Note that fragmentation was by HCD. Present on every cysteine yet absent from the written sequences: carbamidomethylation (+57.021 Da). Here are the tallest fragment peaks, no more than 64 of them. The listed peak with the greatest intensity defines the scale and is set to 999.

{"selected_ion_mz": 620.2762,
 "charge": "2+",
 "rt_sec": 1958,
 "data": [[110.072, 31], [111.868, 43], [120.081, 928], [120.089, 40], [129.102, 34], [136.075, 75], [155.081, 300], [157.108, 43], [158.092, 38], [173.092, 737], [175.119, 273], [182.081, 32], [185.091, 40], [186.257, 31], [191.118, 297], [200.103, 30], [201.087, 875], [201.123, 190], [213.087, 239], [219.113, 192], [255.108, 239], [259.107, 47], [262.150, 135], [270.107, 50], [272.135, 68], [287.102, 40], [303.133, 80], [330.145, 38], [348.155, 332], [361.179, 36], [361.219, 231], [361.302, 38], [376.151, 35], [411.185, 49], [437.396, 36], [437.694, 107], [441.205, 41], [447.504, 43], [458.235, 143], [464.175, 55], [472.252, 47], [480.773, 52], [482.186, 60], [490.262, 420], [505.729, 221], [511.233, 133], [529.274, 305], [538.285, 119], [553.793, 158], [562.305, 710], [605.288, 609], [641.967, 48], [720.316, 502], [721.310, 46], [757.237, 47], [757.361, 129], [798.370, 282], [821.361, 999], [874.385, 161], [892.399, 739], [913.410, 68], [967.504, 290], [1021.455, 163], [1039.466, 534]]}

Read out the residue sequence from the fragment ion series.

Taking the precursor at m/z 620.2762 with its charge of 2+, we get a neutral mass of 1238.538 Da.

Reading the y ions from the C-terminus, with water plus a proton (19.018) as the start:
y1 175.119: +156.101 = R
y2 262.150: +87.031 = S
y3 361.219: +99.069 = V
y4 490.262: +129.043 = E
y5 605.288: +115.026 = D
y6 720.316: +115.028 = D
y7 821.361: +101.045 = T
y8 892.399: +71.038 = A
y9 1039.466: +147.067 = F
From the final y ion to the whole peptide (MH+): 200.08 = possibly A + E (order not shown)

From a start of one proton (1.007), the b ions read from the N-terminal end:
b2 201.087: +200.080 = possibly A + E (order not shown)
b3 348.155: +147.068 = F

What the steps support is {200.080}FATDDEVSR; they leave the rest open.

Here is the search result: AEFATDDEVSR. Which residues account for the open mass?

- AE: calculated 200.080, observed 200.080
Calculated mass 1238.542 Da; observed 1238.538 Da.

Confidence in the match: near certain, 99%
Fragment annotation:
y1 +R: 175.119
y2 +S: 262.150
y3 +V: 361.219
y4 +E: 490.262
y5 +D: 605.288
y6 +D: 720.316
y7 +T: 821.361
y7^2: 411.185
y8 +A: 892.399
y9 +F: 1039.466
b2 +AE: 201.087
b3 +F: 348.155
y1-H2O: 157.108
y1-NH3: 158.092
y4-H2O: 472.252
y8-H2O: 874.385
y8-H2O^2: 437.694
y9-H2O: 1021.455
y9-H2O^2: 511.233
b3-H2O: 330.145
a2: 173.092
int. FA-CO: 191.118
int. FA: 219.113
Imm-F: 120.081